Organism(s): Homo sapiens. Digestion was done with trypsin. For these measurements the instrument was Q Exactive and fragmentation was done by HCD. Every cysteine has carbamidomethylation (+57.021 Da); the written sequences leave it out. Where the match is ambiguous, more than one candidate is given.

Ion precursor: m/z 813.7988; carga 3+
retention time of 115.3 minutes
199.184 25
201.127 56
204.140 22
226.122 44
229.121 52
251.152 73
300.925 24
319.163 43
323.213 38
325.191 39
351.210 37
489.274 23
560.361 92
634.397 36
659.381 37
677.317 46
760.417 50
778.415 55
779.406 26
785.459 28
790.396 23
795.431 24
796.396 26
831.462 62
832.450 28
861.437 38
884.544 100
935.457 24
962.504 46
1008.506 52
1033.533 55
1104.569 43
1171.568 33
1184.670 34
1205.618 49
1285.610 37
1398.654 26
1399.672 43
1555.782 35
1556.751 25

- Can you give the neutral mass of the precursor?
  It comes to 2438.375 Da, via (m/z − 1.00728) × 3.

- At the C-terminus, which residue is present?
  K, lysine.

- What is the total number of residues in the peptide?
  25 residues.

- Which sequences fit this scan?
  1. IHPLVPQVPGPVTAAMATGLAVN(+0.98)GK, confident

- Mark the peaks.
  y2 = 204.140, y3 = 319.163, y5 = 489.274, y7 = 659.381, y8 = 760.417, y9 = 831.462, y10 = 962.504, y11 = 1033.533, y12 = 1104.569, y13 = 1205.618, y17++ = 778.415, b2 = 251.152, b5 = 560.361, b7 = 785.459, b8 = 884.544, int(PQ) = 226.122, int(VPQ) = 325.191, int(PLVPQV) = 634.397

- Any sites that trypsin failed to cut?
  Zero missed sites.

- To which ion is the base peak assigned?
  The signal at m/z 884.544 corresponds to b8, namely the first 8 residues (IHPLVPQV), charge 1+.

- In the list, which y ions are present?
  y2, y3, y5, y7, y8, y9, y10, y11, y12, y13 and y17.